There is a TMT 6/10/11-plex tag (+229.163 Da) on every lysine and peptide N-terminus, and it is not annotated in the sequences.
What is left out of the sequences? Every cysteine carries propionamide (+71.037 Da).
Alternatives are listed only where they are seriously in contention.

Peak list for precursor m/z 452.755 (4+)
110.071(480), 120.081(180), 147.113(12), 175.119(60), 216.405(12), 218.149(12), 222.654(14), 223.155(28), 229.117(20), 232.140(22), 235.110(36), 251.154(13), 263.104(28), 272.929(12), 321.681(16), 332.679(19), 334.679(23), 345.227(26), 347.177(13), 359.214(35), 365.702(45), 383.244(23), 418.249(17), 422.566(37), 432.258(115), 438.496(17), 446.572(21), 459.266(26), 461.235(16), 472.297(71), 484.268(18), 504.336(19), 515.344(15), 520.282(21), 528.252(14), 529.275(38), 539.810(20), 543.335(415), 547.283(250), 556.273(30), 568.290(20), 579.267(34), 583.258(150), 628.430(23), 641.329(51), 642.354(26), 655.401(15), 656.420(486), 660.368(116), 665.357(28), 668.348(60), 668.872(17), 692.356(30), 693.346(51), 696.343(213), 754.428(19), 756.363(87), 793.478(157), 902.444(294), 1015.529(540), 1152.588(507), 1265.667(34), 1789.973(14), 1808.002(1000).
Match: EIAIHIGDRDNAVR (0.99)
Molecular formula: C74[13C]4H131N24[15N]O24
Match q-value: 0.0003
Protein match: Cytoskeleton-associated protein 5 (Ckap5, A2AGT5)
Position in protein: 1370-1383
Species: Mus musculus
Neutral mass: 1806.991 Da
Residues the ladder does not order: G7-D8, R9-D10, A12-V13
Assignments: y1 175.119, y3 345.227, y4 459.266, y6(2+) 365.702, y8 902.444, y9 1015.529, y10 1152.588, y11 1265.667, y11(3+) 422.566, b1 359.214, b2 472.297, b3 543.335, b4 656.420, b5 793.478, b8(2+) 539.810, y10-NH3(2+) 568.290, a3 515.344, precursor 1808.002, imm. H 110.071

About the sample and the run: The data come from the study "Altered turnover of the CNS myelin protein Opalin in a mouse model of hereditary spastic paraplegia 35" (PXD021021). Sample source (organism): Mus musculus. Sample details: material: brain myelin; mixed conditions: wild type and FA2H knockout at 6, 13 and 17 months. The protease used was trypsin. Analysis was carried out on LTQ Orbitrap Velos. Note that fragments of known charge are reported as if singly charged.